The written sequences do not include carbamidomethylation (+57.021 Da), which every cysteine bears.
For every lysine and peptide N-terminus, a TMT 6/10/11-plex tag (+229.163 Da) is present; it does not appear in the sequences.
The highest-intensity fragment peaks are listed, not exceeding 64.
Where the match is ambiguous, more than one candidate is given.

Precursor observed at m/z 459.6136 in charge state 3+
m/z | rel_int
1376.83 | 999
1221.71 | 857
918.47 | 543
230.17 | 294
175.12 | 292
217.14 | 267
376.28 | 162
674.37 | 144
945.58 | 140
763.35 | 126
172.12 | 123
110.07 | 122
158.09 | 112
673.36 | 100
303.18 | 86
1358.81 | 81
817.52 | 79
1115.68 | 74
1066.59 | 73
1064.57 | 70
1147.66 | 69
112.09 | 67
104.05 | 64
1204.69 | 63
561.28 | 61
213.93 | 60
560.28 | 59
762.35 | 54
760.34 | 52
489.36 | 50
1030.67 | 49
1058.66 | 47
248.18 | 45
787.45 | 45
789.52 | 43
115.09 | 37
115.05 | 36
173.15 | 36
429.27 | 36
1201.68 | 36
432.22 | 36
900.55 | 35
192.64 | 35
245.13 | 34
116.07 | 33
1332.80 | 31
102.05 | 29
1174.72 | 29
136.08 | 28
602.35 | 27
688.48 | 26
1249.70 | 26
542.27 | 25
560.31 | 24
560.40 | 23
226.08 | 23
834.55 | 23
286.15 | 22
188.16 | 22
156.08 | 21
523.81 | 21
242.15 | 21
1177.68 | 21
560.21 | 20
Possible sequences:
- TKEQLGSR | highly likely
Modifications: only the fixed ones; Bond coverage: 7 of 7; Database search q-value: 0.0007
Assignments: E immonium (102.05), R-NH3 immonium (112.09), y(1)-NH3+ (158.09), y(1)+ (175.12), intact tag (230.17), y(7)++ (523.81), y(5)+ (560.31), b(2)+ (688.48), a(3)+ (789.52), b(3)+ (817.52), b(4)+ (945.58), a(5)+ (1030.67), b(5)+ (1058.66), b(6)+ (1115.68), p+ (1376.83)

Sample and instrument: The sample comes from Homo sapiens. The sample: material: esophageal biopsy; multiplexed: Barrett's esophagus, paired adjacent normal and non-Barrett's control biopsies. Digestion of the proteins employed trypsin. For these measurements the instrument was Q Exactive HF-X. Multiply charged fragments may be listed at their singly charged m/z, since the data were charge-deconvoluted.